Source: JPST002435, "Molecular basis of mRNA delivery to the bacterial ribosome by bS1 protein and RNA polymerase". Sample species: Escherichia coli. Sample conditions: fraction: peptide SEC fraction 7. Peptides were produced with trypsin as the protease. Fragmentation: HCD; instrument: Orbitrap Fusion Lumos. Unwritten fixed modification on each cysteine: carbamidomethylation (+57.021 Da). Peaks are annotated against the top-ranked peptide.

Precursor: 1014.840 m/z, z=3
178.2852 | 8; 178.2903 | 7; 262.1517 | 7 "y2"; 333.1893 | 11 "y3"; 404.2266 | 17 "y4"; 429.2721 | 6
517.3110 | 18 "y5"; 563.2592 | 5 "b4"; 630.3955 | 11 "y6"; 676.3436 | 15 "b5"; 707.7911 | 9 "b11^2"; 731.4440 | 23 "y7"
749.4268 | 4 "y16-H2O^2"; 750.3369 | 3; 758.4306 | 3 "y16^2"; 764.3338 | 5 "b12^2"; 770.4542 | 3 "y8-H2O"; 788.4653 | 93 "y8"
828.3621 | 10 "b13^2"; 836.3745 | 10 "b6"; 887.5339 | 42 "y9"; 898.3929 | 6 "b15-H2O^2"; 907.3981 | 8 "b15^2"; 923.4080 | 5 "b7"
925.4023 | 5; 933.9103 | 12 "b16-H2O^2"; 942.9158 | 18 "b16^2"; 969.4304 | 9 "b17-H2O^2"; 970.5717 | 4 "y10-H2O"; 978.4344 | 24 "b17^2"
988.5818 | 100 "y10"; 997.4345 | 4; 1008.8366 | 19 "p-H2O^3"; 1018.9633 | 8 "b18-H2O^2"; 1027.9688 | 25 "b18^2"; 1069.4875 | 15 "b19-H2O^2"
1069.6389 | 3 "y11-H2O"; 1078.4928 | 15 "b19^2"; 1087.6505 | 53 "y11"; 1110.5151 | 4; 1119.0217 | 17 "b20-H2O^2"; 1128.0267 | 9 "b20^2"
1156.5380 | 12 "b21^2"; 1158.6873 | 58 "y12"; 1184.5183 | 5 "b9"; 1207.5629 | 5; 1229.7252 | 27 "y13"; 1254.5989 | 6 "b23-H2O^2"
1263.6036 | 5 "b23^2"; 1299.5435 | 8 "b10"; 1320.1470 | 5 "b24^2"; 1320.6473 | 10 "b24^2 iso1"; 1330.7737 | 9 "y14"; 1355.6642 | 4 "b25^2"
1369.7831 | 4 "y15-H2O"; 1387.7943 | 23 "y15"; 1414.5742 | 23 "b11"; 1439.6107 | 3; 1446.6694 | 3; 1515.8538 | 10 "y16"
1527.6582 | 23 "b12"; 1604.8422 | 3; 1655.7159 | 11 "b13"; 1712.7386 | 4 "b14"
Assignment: YRNEICSFNDDIQGTAAVTVGTLIAASR, 99%
Theoretical neutral mass: 3041.4876 Da
Intensity explained: 94%
Bond coverage: 22 of 27
Observed mass: 3041.498 Da